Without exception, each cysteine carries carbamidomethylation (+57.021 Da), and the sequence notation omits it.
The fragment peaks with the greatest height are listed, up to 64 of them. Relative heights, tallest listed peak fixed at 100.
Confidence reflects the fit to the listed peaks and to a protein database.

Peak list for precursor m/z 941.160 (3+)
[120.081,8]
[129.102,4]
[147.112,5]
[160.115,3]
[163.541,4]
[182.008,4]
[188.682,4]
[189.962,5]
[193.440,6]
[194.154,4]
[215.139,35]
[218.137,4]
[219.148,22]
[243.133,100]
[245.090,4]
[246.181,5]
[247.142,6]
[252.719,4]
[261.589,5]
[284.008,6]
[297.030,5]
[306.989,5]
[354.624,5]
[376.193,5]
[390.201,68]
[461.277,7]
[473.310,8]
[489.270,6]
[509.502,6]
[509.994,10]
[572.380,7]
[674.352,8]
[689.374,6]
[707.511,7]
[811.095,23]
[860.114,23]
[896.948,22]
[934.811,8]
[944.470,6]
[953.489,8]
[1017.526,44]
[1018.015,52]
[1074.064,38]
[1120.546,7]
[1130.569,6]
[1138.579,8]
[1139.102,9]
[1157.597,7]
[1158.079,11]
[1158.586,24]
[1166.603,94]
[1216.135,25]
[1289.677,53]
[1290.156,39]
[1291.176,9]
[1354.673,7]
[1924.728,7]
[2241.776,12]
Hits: {"IEFVGQIELFNDKSNTHEFVNLVK at M+1": "90%"}
Modified residues: none
Share of listed intensity explained: 69%
Source protein: Vacuolar protein sorting-associated protein 26A (VPS26A, O75436)
Location: 70-93
Organism: Homo sapiens
Neutral mass: 2820.458 Da (M+1 peak)
Annotation:
120.08 imm F
129.10 y1-H2O
147.11 y1
215.14 a2
219.15 int. FV-CO
243.13 b2
246.18 y2
247.14 int. FV
390.20 b3
461.28 a4
473.31 y4
489.27 b4
572.38 y5
674.35 b6
811.10 y21³⁺
860.11 y22³⁺
934.81 precursor-H2O³⁺
944.47 y16-NH3²⁺
1017.53 y17²⁺
1074.06 y18²⁺
1157.60 y20-H2O²⁺
1158.08 y20-NH3²⁺
1158.59 y20-NH3²⁺ 13C
1166.60 y20²⁺
1216.14 y21²⁺
1289.68 y22²⁺

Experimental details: In terms of species, the sample is from Homo sapiens. The peptides result from digestion with trypsin. Fragmentation used: HCD.